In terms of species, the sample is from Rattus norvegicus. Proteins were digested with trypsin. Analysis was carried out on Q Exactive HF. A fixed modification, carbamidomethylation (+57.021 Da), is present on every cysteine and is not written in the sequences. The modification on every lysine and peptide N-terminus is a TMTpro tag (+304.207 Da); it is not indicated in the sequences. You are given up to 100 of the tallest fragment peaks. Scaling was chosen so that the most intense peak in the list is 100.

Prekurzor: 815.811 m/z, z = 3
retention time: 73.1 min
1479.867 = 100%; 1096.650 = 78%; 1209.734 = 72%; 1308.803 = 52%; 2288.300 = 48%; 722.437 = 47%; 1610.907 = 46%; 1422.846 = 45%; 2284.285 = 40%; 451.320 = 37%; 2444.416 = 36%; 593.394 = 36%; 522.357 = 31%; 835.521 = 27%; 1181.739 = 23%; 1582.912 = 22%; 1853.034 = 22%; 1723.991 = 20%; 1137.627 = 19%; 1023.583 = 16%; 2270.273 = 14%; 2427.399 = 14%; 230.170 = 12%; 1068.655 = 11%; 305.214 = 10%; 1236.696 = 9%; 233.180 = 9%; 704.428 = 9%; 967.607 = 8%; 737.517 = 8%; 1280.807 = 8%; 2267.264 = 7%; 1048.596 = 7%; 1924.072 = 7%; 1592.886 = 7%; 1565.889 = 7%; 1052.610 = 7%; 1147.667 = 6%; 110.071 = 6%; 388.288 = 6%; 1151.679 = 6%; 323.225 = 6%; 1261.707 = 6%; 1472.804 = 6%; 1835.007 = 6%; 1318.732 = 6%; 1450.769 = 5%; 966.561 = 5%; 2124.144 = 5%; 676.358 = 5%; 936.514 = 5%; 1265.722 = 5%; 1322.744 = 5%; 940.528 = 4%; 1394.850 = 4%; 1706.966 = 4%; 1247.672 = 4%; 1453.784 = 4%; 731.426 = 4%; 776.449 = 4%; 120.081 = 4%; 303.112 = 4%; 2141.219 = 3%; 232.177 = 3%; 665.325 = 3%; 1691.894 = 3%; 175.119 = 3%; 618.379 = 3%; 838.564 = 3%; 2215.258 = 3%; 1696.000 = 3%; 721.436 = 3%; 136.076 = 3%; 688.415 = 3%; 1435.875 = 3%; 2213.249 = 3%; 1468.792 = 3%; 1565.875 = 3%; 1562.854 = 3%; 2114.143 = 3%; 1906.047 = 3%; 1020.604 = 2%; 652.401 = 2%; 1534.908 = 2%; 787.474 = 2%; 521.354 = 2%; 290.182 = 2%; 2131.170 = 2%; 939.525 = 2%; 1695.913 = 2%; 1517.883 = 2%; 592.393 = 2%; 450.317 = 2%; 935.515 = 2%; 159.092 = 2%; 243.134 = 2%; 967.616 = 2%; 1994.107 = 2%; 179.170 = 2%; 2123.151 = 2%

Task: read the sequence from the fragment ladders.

For precursor m/z 815.811 and charge 3+: neutral mass 2444.411 Da.

y series, reading in from the C-terminus, initial value water plus a proton (19.018):
y1 451.320: +432.302 = K(+304.21)
y2 522.357: +71.037 = A
y3 593.394: +71.037 = A
y4 722.437: +129.043 = E
y5 835.521: +113.084 = L/I
y6 966.561: +131.040 = M
y7 1023.583: +57.022 = G
y8 1137.627: +114.044 = N
y9 1236.696: +99.069 = V
Last y ion to MH+: 1208.72 = residues not identified by this step

b ions, from the N-terminus, starting at a proton (1.007):
b1 737.517: +736.510 = K(+304.21) with the terminal +304.21
b2 838.564: +101.047 = T
b3 967.607: +129.043 = E
b4 1096.650: +129.043 = E
b5 1209.734: +113.084 = L/I
b6 1308.803: +99.069 = V
b7 1422.846: +114.043 = N
b8 1479.867: +57.021 = G
b9 1610.907: +131.040 = M
b10 1723.991: +113.084 = L/I
b11 1853.034: +129.043 = E
b12 1924.072: +71.038 = A
Whole peptide (MH+, less water) minus the last b ion: 503.34 = a gap consistent with A + K(+304.21)

This spectrum was matched to KTEEIVNGMIEAAK, which has a computed mass of 2444.413 Da. The steps do not tell L from I, so the letters chosen there are not shown by the ladders.

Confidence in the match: 99%
Annotation:
- 243.13: EI internal
- 303.11: NGM internal
- 305.21: tag ion
- 451.32: y1
- 522.36: y2
- 593.39: y3
- 704.43: y4-H2O
- 722.44: y4
- 731.43: b8-H2O++
- 737.52: b1
- 835.52: y5
- 838.56: b2
- 966.56: y6
- 967.61: b3
- 1023.58: y7
- 1068.66: a4
- 1096.65: b4
- 1137.63: y8
- 1181.74: a5
- 1209.73: b5
- 1236.70: y9
- 1280.81: a6
- 1308.80: b6
- 1394.85: a7
- 1422.85: b7
- 1479.87: b8
- 1582.91: a9
- 1592.89: b9-H2O
- 1610.91: b9
- 1691.89: y13-NH3
- 1696.00: a10
- 1706.97: b10-NH3
- 1723.99: b10
- 1853.03: b11
- 1906.05: b12-H2O
- 1924.07: b12